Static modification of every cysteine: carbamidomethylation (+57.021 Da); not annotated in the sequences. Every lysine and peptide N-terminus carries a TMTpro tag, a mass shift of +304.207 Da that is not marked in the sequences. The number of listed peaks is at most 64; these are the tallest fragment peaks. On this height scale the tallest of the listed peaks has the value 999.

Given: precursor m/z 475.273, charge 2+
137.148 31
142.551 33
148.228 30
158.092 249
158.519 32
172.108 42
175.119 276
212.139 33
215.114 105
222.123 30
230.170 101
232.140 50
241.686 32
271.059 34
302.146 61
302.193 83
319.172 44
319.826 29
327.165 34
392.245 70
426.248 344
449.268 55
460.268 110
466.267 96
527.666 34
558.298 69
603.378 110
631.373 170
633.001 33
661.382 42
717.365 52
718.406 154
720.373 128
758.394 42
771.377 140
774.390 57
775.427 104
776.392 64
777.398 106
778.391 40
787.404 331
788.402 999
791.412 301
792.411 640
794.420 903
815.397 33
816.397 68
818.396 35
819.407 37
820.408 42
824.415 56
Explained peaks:
m/z 158.092: y(1)-NH3
m/z 175.119: y(1)
m/z 215.114: y(2)-NH3
m/z 232.140: y(2)
m/z 302.146: y(3)-NH3
m/z 319.172: y(3)
m/z 327.165: int. GS(-h2o)LS
m/z 392.245: b(1)
m/z 449.268: b(2)
m/z 466.267: prec-H2O++
m/z 558.298: y(6)
m/z 603.378: a(4)
m/z 631.373: b(4)
m/z 718.406: b(5)
m/z 775.427: b(6)
Match: SGS(-h2o)LSGR 0.85
Modified residues: dehydration on S3; Chemical formula: C33[13C]7H69N11[15N]2O13; Calculated monoisotopic mass: 948.5313 Da; Cleavages seen: 5 of 6; Taxon: Homo sapiens; Measured neutral mass: 948.531 Da; Order not fixed by the main ion series: S3-L4

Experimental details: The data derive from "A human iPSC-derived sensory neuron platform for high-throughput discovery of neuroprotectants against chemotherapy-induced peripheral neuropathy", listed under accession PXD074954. The sample under study is from Homo sapiens. The study builds a human iPSC-derived sensory neuron model of paclitaxel-induced axon degeneration and screens kinase inhibitors for neuroprotection, identifying STE20 kinases (MAP4K4, MINK1, TNIK) as targets. This dataset holds the 24 high-pH reversed-phase fractions of one TMTpro 18plex phosphoproteome multiplex, in which the compared conditions are mixed within each run. The proteins were cleaved with trypsin. Instrument: Orbitrap Ascend (fragmentation by HCD).